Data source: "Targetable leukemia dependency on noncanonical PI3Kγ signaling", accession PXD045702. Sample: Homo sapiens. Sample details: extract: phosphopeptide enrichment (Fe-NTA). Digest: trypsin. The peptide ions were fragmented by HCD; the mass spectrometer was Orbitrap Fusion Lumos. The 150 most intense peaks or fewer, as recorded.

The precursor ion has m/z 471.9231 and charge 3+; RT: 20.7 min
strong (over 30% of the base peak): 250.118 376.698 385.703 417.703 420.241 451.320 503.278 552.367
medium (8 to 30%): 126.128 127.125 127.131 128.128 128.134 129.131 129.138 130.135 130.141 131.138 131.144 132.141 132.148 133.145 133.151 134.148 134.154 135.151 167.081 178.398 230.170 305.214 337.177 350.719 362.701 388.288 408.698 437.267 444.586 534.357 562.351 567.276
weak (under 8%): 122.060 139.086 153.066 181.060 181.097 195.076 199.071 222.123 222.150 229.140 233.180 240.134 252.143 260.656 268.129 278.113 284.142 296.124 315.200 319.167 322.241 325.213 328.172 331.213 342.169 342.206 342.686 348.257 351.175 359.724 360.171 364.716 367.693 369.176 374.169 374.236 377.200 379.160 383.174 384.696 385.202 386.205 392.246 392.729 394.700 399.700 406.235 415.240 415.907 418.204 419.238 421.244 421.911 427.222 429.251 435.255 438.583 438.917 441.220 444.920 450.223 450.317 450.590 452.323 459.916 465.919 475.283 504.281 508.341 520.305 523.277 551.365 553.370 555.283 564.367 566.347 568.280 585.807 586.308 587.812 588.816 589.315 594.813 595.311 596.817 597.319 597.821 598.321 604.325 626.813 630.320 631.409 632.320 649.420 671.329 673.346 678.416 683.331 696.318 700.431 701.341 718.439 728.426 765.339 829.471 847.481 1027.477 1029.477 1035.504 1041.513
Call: [TMTpro]-DM[Oxidation]ES[Dehydrated]PTK[TMTpro]
Probability: 0.90
Also possible: n/a
Formula: C48[13C]14H102N10[15N]4O20S | Intensity explained: 63% | Bond coverage: 6 of 6 | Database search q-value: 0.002 | Protein: Microtubule-associated protein 4 (MAP4, P27816) | Position in protein: 277-283 | Measured neutral mass: 1412.747 Da
Fragment assignments: 552.367 y2 | 420.241 b1 | 451.320 y1 | 503.278 b2-64 | 250.118 internal-S[Dehydrated]PT-18 | 127.131 reporter ion | 131.138 reporter ion | 133.145 reporter ion | 131.144 reporter ion | 134.154 reporter ion | 133.151 reporter ion | 128.128 reporter ion | 127.125 reporter ion | 134.148 reporter ion | 126.128 reporter ion | 130.135 reporter ion | 132.148 reporter ion | 130.141 reporter ion | 128.134 reporter ion | 567.276 b2 | 132.141 reporter ion | 135.151 reporter ion | 129.131 reporter ion | 129.138 reporter ion | 305.214 tag ion | 350.719 y4-18(2+) | 534.357 y2-18 | 649.420 y3 | 452.323 y1 iso1 | 359.724 y4(2+) | 553.370 y2 iso1 | 632.320 b3-64 | 450.590 p-64(3+) | 829.471 y5-18 | 701.341 b4-64 | 268.129 internal-S[Dehydrated]PT | 465.919 p-18(3+) | 847.481 y5 | 700.431 y4-18 | 392.246 a1 | 696.318 b3 | 421.244 b1 iso1 | 765.339 b4 | 296.124 internal-ES[Dehydrated]P | 415.240 y5-18(2+) | 718.439 y4 | 325.213 y3(2+) | 278.113 internal-ES[Dehydrated]P-18 | 504.281 b2-64 iso1 | 631.409 y3-18 | 568.280 b2 iso1